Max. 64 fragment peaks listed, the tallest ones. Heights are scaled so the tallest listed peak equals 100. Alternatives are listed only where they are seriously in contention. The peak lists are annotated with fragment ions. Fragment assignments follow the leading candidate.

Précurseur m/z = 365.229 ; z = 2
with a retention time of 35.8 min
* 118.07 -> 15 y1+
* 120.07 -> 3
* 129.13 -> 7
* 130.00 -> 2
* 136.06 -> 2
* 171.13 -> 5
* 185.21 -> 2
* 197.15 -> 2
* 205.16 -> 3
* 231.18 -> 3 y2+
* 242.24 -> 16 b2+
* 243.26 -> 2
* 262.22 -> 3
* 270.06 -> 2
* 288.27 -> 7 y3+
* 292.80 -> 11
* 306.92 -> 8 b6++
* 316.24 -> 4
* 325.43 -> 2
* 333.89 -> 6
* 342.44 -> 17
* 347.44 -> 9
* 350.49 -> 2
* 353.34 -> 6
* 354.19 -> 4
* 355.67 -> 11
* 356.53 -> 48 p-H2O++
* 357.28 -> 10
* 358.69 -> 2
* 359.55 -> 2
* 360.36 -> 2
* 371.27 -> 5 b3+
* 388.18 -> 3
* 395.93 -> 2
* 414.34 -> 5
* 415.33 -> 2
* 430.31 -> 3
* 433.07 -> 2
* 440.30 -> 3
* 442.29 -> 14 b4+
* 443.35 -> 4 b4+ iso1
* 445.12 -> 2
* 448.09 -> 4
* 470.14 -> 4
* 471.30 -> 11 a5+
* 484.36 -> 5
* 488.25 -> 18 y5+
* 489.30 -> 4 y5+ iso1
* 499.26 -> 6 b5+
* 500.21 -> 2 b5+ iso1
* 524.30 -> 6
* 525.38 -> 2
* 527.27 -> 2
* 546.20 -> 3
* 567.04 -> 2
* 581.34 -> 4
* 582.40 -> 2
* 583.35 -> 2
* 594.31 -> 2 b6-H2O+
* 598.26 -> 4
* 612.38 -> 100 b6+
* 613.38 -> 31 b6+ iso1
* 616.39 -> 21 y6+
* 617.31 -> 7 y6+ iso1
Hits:
#1 LKEAGLV (firm)
PTMs: none
Monoisotopic mass: 728.4432 Da
Bonds covered: 6 of 6
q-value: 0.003

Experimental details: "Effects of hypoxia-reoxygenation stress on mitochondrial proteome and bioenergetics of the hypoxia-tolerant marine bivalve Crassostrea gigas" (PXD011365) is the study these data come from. The sample under study is from Magallana gigas. Proteins were proteolysed with trypsin. Which fragmentation method? CID. Fragments were measured at unit resolution, so match them within 0.5 m/z.